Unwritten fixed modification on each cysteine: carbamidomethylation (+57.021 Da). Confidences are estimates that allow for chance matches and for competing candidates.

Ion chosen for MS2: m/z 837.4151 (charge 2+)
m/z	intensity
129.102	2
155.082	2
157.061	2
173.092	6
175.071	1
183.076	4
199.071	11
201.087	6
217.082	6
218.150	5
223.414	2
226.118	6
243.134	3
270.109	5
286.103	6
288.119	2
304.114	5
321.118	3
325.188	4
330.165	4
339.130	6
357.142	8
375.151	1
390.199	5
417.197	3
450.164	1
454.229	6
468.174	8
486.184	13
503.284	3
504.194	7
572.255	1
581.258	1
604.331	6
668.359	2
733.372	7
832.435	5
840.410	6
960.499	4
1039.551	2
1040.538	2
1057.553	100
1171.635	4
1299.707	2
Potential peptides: {"EASSELPQVETLGDAK": "confident, 99%"}
Modifications: none
Formula: C70H116N18O29
Monoisotopic mass: 1672.8156 Da
Cleavages seen: 12 of 15
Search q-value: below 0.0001
From protein: Uncharacterized protein (NVIE_010770, A0A060HF91)
Order not shown by the fragments: E1-A2, G13-D14, A15-K16
Marked peaks: y1-H2O 129.102, int. SS-H2O 157.061, a2 173.092, int. SS 175.071, b2-H2O 183.076, int. SE-H2O 199.071, b2 201.087, int. SE 217.082, y2 218.150, int. PQ 226.118, int. EL 243.134, b3-H2O 270.109, int. SSE-H2O 286.103, b3 288.119, int. SSE 304.114, int. PQV 325.188, int. SEL 330.165, b4-H2O 357.142, b4 375.151, y4 390.199, int. SSEL 417.197, int. PQVE 454.229, b5-H2O 486.184, y5 503.284, b5 504.194, y6 604.331, int. PQVETL 668.359, y7 733.372, y8 832.435, y9 960.499, y10-H2O 1039.551, y10 1057.553

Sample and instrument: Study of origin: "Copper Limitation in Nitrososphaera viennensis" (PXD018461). The sample under study is from Nitrososphaera viennensis EN76. Sample conditions: strain: EN76; material: cells; treatment: copper limitation (TETA chelator); time: 13 days; extract: TRIzol protein extract. For digestion, trypsin was used. Acquisition instrument: Q Exactive Plus. Where isotope peaks gave a fragment's charge, it was converted to its singly charged m/z.